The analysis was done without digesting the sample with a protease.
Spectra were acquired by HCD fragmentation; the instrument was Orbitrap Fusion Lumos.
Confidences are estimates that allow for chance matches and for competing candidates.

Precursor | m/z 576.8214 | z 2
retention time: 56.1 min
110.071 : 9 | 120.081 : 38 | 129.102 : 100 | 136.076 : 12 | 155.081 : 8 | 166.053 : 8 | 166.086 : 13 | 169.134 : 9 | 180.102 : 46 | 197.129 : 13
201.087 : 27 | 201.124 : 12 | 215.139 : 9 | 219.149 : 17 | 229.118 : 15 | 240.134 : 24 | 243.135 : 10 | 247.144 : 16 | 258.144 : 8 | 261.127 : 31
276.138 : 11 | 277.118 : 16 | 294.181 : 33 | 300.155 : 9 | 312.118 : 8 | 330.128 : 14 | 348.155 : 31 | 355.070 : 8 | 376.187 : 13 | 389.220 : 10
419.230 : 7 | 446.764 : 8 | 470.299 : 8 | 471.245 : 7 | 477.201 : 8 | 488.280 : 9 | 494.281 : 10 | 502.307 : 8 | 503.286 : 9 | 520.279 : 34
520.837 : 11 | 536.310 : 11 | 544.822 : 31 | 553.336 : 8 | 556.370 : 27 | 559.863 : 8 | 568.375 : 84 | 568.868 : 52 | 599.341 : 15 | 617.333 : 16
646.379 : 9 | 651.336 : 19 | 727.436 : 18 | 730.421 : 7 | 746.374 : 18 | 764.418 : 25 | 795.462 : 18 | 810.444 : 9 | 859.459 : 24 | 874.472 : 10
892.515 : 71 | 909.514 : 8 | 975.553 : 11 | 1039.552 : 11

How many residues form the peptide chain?
9 residues.

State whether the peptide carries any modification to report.
Yes. Modification list: oxidation on M2.

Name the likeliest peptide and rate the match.
IM(+15.99)KIDIEKF - 99%

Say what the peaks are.
| m/z | ion |
|---|---|
| 892.515 | y7 |
| 120.081 | immonium F |
| 520.279 | y8²⁺ |
| 294.181 | y2 |
| 261.127 | b2 |
| 544.822 | prec-CH4SO²⁺ |
| 764.418 | y6 |
| 859.459 | b7 |
| 651.336 | y5 |
| 795.462 | b7-CH4SO |
| 617.333 | b5 |
| 197.129 | b2-CH4SO |
| 166.086 | y1 |
| 536.310 | y4 |
| 1039.552 | y8 |
| 975.553 | y8-CH4SO |
| 494.281 | b8²⁺ |
| 389.220 | b3 |
| 488.280 | y8-CH4SO²⁺ |
| 470.299 | int. KIDI |
| 446.764 | y7²⁺ |
| 502.307 | b4 |
| 553.336 | b5-CH4SO |
| 730.421 | b6 |
| 471.245 | int. IDIE |

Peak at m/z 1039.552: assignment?
The peak at m/z 1039.552 is y8: the last 8 residues (MKIDIEKF), charge 1+.

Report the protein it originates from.
Transcription elongation factor SPT6 (SUPT6H, Q7KZ85), residues 1267 to 1275.